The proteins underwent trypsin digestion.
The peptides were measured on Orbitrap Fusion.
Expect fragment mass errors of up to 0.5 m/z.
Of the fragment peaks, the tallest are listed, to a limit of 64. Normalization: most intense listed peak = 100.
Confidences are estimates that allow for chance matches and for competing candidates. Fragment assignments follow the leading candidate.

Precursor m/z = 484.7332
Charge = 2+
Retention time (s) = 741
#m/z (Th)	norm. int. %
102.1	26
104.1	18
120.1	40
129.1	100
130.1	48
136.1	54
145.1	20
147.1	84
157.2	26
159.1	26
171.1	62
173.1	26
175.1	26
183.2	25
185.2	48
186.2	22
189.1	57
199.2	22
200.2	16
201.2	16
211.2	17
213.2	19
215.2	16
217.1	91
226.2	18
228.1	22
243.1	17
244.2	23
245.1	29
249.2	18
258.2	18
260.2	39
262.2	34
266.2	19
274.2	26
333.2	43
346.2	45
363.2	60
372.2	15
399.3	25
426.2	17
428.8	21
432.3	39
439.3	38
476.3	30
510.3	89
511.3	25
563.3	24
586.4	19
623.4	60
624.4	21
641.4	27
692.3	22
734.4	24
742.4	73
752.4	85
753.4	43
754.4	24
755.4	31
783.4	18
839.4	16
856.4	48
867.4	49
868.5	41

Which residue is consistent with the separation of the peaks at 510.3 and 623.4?
Here the gap is 113.1, a match for leucine or isoleucine (L/I) with its residue mass of 113.1.

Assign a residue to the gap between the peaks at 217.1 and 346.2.
Gap of 129.1 observed, consistent with residue mass 129.0 for glutamate (E).

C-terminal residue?
It is lysine (K).

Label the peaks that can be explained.
y1 +K: 147.1
y2 +D: 262.2
y3 +T: 363.2
y4 +F: 510.3
y5 +I: 623.4
y6 +E: 752.4
y7 +D: 867.4
b2 +TD: 217.1
b3 +E: 346.2
y1-H2O: 129.1
y2-H2O: 244.2
y2-NH3: 245.1
y6-H2O: 734.4
b2-H2O: 199.2
a2: 189.1
Imm-F: 120.1
y4 isotope: 511.3
y5 isotope: 624.4
y6 isotope: 753.4

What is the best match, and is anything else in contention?
TDEIFTDK (confidence 0.99)

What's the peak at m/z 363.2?
The m/z 363.2 peak is y3, meaning the last 3 residues (TDK), charge 1+.

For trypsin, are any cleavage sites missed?
No, none.